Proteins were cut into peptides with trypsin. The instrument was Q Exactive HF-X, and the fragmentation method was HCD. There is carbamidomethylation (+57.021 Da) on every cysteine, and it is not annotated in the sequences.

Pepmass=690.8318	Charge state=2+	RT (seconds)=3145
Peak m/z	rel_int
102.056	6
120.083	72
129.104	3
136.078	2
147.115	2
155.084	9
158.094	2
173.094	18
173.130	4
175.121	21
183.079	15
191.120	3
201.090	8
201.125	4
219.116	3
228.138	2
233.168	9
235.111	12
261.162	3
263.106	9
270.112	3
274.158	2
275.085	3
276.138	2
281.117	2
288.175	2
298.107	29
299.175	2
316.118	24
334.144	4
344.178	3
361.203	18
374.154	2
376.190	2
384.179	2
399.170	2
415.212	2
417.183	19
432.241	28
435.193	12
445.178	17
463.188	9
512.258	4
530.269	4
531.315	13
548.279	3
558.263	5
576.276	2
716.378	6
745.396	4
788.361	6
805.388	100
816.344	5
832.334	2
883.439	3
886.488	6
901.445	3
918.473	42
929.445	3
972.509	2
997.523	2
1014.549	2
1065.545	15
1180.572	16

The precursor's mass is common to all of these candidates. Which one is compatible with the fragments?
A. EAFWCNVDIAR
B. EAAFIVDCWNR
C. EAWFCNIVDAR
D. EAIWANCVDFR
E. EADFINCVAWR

E

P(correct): 0.99
What each peak is: 175.121: y1+, 361.203: y2+, 432.241: y3+, 531.315: y4+, 805.388: y6+, 918.473: y7+, 1065.545: y8+, 1180.572: y9+, 201.090: b2+, 316.118: b3+, 463.188: b4+, 576.276: b5+, 158.094: y1-NH3+, 344.178: y2-NH3+, 415.212: y3-NH3+, 788.361: y6-NH3+, 901.445: y7-NH3+, 183.079: b2-H2O+, 298.107: b3-H2O+, 445.178: b4-H2O+, 558.263: b5-H2O+, 832.334: b7-H2O+, 102.056: a1+, 173.094: a2+, 435.193: a4+, 548.279: a5+, 228.138: internal IN, 233.168: internal FI-CO, 235.111: internal DF-CO, 261.162: internal FI, 263.106: internal DF, 275.085: internal NC, 334.144: internal ADF, 374.154: internal NCV, 376.190: internal DFI, 120.083: F immonium